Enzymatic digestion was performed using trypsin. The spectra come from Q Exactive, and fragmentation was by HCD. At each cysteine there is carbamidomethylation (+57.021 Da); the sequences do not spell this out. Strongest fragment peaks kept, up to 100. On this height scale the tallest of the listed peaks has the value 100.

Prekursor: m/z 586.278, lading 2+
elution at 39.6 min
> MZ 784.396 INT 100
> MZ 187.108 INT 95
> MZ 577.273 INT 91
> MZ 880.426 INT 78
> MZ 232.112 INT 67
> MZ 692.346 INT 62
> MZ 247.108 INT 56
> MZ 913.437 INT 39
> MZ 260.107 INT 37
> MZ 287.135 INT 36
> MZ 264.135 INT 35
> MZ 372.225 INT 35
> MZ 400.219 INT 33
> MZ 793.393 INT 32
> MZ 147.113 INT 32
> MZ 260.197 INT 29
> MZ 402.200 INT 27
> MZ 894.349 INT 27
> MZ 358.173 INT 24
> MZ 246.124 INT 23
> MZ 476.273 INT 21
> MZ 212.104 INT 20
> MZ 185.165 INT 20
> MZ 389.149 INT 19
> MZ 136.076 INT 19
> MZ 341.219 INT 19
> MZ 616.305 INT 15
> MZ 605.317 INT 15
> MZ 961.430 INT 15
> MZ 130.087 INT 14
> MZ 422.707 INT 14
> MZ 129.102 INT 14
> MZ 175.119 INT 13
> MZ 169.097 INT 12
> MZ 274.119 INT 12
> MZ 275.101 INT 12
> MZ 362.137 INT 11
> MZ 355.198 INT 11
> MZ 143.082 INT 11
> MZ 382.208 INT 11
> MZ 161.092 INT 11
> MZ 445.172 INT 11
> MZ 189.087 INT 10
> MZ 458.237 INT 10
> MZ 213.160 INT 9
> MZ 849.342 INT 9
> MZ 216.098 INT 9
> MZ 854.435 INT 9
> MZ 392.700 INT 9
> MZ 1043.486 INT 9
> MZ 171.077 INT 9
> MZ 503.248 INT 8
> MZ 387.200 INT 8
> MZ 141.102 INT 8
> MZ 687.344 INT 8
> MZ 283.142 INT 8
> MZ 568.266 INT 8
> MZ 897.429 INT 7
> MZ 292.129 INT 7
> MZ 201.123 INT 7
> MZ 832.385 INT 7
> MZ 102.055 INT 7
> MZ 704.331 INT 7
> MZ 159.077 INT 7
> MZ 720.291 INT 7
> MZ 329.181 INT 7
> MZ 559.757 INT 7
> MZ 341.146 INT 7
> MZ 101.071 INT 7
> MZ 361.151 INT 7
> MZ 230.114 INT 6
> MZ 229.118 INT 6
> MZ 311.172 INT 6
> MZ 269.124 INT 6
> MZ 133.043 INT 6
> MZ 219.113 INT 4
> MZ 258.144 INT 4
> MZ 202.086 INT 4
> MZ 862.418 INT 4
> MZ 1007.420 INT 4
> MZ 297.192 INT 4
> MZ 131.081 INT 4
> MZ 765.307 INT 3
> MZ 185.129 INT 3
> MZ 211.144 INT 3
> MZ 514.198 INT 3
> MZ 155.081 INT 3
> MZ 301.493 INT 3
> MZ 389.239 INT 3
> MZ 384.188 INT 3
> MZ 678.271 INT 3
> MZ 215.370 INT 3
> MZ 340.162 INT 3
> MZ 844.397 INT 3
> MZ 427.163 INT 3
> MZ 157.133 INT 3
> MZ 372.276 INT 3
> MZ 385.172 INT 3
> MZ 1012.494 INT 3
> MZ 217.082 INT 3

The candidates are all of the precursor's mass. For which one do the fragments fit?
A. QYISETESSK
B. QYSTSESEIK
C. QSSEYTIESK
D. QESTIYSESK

Best fit: B
For the b and y ions, the match counts are 4 for A, 10 for B, 4 for C and 2 for D.

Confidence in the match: firm
Explained peaks:
- 101.071: a1
- 102.055: immonium E
- 129.102: y1-H2O
- 130.087: y1-NH3
- 136.076: immonium Y
- 147.113: y1
- 260.197: y2
- 264.135: a2
- 274.119: b2-H2O
- 275.101: b2-NH3
- 292.129: b2
- 361.151: b3-H2O
- 362.137: b3-NH3
- 389.239: y3
- 476.273: y4
- 577.273: precursor-H2O²⁺
- 605.317: y5
- 678.271: b6-H2O
- 692.346: y6
- 765.307: b7-H2O
- 793.393: y7
- 862.418: y8-H2O
- 880.426: y8
- 894.349: b8-H2O
- 1043.486: y9
Further peaks fit a co-eluting peptide: CVEPASAAPDR/2 at m/z 586.77, with y1 175.119, b2 260.107, y3 387.200, b3 389.149, y4 458.237, y6 616.305, y7 687.344, y8 784.396, y9 913.437